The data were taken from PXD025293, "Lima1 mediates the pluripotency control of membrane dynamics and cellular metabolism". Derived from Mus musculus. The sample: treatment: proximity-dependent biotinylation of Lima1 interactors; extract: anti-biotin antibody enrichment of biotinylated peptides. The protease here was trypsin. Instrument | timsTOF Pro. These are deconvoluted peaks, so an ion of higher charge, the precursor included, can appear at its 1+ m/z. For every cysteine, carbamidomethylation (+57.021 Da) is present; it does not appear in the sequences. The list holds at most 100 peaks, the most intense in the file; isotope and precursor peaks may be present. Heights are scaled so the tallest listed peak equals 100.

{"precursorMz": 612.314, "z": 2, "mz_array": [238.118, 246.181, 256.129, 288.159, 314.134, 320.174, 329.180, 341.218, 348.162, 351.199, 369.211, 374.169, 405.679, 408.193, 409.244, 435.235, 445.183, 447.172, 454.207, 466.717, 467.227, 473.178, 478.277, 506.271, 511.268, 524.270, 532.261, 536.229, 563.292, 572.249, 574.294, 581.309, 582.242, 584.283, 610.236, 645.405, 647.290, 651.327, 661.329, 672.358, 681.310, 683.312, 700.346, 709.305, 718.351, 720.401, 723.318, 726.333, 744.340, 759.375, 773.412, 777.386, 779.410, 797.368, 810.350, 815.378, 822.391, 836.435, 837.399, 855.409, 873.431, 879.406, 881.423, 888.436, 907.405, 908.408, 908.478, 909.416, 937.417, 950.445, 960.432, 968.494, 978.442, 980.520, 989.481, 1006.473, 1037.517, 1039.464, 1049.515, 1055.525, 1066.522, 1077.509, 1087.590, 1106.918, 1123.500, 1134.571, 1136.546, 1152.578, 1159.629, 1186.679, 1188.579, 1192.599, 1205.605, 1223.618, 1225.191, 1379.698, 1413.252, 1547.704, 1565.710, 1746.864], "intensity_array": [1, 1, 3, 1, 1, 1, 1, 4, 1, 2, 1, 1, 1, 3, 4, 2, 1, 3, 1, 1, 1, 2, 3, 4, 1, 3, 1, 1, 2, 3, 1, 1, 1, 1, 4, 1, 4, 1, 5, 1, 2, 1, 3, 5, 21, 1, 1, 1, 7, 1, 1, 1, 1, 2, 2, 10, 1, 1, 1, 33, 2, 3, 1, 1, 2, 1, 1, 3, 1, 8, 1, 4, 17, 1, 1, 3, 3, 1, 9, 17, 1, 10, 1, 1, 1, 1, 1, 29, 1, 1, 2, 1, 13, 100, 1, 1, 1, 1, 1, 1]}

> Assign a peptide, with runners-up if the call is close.
#1 APSIHGHDYVK, probability 99%

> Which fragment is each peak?
- precursor, 1223.618
- y7, 855.409
- y10, 1152.578
- y6, 718.351
- y9, 1055.525
- b9, 978.442
- b8, 815.378
- b10, 1077.509
- a10, 1049.515
- a9, 950.445
- y5, 661.329
- b5, 506.271
- y8, 968.494
- y3, 409.244
- a4, 341.218
- int(HGHD), 447.172
- b8 2+, 408.193
- y4, 524.270
- b7, 700.346
- y9-H2O, 1037.517
- b3, 256.129
- a5, 478.277
- int(GHDY), 473.178
- int(PSIH), 435.235
- b8-H2O, 797.368
- b4-H2O, 351.199
- b6, 563.292
- b9-H2O, 960.432
- b4, 369.211
- y10-H2O, 1134.571
- y7-H2O, 837.399
- b3-H2O, 238.118
- y2, 246.181
- a7, 672.358

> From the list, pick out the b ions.
b3, b4, b5, b6, b7, b8, b9 and b10.

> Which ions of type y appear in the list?
y2, y3, y4, y5, y6, y7, y8, y9 and y10.

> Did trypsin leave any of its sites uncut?
None.

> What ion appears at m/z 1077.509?
That peak, m/z 1077.509, is b10: the first 10 residues (APSIHGHDYV), charge 1+.